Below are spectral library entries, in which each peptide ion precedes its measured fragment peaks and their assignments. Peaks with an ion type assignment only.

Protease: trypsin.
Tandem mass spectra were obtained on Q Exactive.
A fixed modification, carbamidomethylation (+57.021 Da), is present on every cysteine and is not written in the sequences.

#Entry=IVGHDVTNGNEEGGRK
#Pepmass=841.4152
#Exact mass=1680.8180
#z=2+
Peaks
129.103   199 "y1-H2O"
167.093   118 "GH-CO internal"
185.165   125 "a2"
195.088   82 "GH internal"
253.094   36 "HD internal"
310.115   147 "GHD internal"
379.245   166 "a4"
407.241   146 "b4"
409.184   96 "VGHD internal"
417.259   109 "y4"
522.268   245 "b5"
546.300   87 "y5"
621.339   167 "b6"
706.830   131 "y13^2"
707.332   226 "y13^2+i"
726.833   102 "y14-NH3^2"
735.342   388 "y14^2"
735.840   592 "y14^2+i"
768.367   31 "b15^2"
776.365   28 "y15-NH3^2"
784.876   174 "y15^2"
785.372   239 "y15^2+i"
832.422   139 "precursor-H2O^2"
832.913   406 "precursor-NH3^2"
846.413   179 "y8"
960.458   116 "y9"
1061.497   228 "y10"
1062.492   256 "y10+i"
1136.543   999 "b11"
1160.570   145 "y11"
1258.561   27 "y12-NH3"
1275.604   223 "y12"
1469.674   79 "y14"
END
Estimated probability: 0.99

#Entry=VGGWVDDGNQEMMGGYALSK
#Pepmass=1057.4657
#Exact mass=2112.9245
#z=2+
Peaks
159.092   659 "immonium W"
216.115   213 "GW-CO internal"
234.146   535 "y2"
244.110   158 "GW internal"
301.131   218 "GGW internal"
347.228   180 "y3"
372.207   767 "a4"
400.201   999 "b4"
418.268   464 "y4"
499.268   196 "b5"
581.331   174 "y5"
695.377   733 "y7"
826.416   578 "y8"
957.463   538 "y9"
1086.500   265 "y10"
1385.626   629 "y13"
1500.658   275 "y14"
1714.748   256 "y16"
END
Estimated probability: 0.99

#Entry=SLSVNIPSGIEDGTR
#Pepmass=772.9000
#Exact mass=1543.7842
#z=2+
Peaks
173.129   87 "a2"
175.121   23 "y1"
187.108   22 "SV internal"
200.141   28 "NI-CO internal"
201.125   81 "b2"
214.121   26 "VN internal"
228.134   27 "NI internal"
270.146   105 "b3-H2O"
288.158   35 "b3"
301.152   109 "SVN internal"
333.190   114 "y3"
369.213   95 "b4-H2O"
466.230   31 "y9^2"
483.257   46 "b5-H2O"
484.241   29 "b5-NH3"
501.263   34 "b5"
614.355   63 "b6"
931.452   999 "y9"
1044.529   82 "y10"
1158.592   171 "y11"
END
Estimated probability: 0.99